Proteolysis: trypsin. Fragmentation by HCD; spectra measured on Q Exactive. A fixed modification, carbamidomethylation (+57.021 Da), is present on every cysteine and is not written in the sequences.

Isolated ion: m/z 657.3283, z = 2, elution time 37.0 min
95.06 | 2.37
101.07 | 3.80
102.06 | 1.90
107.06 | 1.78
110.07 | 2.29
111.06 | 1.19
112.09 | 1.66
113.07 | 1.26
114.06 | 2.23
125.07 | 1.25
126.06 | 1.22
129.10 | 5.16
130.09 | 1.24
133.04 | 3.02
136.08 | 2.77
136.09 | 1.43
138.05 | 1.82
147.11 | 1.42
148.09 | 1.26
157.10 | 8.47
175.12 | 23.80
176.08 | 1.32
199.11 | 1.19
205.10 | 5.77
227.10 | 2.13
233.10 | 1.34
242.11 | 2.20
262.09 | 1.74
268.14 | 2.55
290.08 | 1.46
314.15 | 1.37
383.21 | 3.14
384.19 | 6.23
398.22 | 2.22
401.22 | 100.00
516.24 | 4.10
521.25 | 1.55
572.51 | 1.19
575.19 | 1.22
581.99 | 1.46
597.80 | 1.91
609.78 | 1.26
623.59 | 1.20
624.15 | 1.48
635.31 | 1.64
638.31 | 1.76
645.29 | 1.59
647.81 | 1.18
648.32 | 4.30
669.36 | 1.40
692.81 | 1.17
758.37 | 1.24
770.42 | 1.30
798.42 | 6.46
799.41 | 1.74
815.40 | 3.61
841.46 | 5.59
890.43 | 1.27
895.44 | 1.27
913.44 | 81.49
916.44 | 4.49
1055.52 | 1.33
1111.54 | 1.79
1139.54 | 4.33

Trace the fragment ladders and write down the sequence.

For precursor m/z 657.3283 and charge 2+: neutral mass 1312.642 Da.

From the C-terminus, the y series, with water plus one proton (19.018) as its origin:
y1 175.12: +156.10 = R
y3 401.22: +226.10 = a gap that may be E + P (this step gives no order)
y4 516.24: +115.02 = D
y5 645.29: +129.05 = E
y6 758.37: +113.08 = L/I
y7 815.40: +57.03 = G
y8 916.44: +101.04 = T
MH+ minus the last y ion: 397.21 = a gap, not read here

We read the b series from the N-terminus, starting from a proton (1.007):
b1 114.06: +113.05 = A with the terminal +42.01
b2 242.11: +128.05 = Q
b3 398.22: +156.11 = R
b ion 669.36: +271.14 = a gap that may be D + R (this step gives no order)
b ion 798.42: +129.06 = E
b ion 913.44: +115.02 = D
b ion 1139.54: +226.10 = a gap that may be E + P (this step gives no order)
From the last b ion up to MH+ less water: 156.10 = R

What the steps support is (ac)-AQRTGLED(226.10 Da)R; they leave the rest open. L stands for leucine or isoleucine, which have the same mass.

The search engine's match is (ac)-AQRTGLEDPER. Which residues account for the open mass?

The gap of 226.10 is PE, calculated 226.095.
Calculated mass 1312.637 Da; observed 1312.642 Da.

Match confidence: very strong, 99%
Ion assignments:
| m/z | ion |
|---|---|
| 175.12 | y1+ |
| 401.22 | y3+ |
| 516.24 | y4+ |
| 645.29 | y5+ |
| 758.37 | y6+ |
| 815.40 | y7+ |
| 916.44 | y8+ |
| 114.06 | b1+ |
| 242.11 | b2+ |
| 398.22 | b3+ |
| 669.36 | b6+ |
| 798.42 | b7+ |
| 913.44 | b8+ |
| 1139.54 | b10+ |
| 383.21 | y3-H2O+ |
| 384.19 | y3-NH3+ |
| 314.15 | y5-H2O++ |
| 1055.52 | y9-NH3+ |
| 895.44 | b8-H2O+ |
| 1111.54 | a10+ |
| 648.32 | precursor-H2O++ |
| 199.11 | int PE-CO |
| 227.10 | int PE |
| 101.07 | immonium Q |
| 102.06 | immonium E |
| 112.09 | immonium R-NH3 |